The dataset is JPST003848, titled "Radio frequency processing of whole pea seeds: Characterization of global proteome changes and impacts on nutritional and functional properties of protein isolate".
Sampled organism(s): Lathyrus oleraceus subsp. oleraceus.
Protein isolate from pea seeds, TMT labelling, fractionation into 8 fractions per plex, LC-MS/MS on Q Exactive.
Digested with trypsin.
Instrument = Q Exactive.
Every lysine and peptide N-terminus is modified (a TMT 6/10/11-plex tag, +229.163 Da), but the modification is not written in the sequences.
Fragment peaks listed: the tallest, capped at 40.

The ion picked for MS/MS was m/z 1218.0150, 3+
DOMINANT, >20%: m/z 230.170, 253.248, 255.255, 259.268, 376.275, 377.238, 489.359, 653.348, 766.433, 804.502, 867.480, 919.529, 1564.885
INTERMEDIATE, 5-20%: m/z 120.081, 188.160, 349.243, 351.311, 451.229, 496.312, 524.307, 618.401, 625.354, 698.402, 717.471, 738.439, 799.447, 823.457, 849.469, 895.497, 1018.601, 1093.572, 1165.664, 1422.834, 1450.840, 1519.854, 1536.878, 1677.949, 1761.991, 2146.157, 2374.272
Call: FFEITPEKNPQLQDLDIFVN(deam)SVEIK
Probability: 0.99
Chemical formula: C161[13C]12H270N33[15N]3O49
Bond coverage: 19 of 24
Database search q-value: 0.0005
Order taken from the database: P6-E7, P10-Q11, L12-D14, L15-D16
Labelled peaks: tag ion (230.170) | b3 (653.348) | y1 (376.275) | y5 (804.502) | b9 (1564.885) | b1 (377.238) | b4 (766.433) | y6 (919.529) | y2 (489.359) | b5 (867.480) | b16 (2374.272) | b2 (524.307) | a3 (625.354) | y3 (618.401) | a1 (349.243) | b8 (1450.840) | b14 (2146.157) | b11(2+) (895.497) | a9 (1536.878) | internal PEKN (698.402) | a2 (496.312) | y7 (1018.601) | y8 (1165.664) | y4 (717.471) | imm F (120.081) | a8 (1422.834) | a4 (738.439) | b5-H2O (849.469) | b7 (1093.572)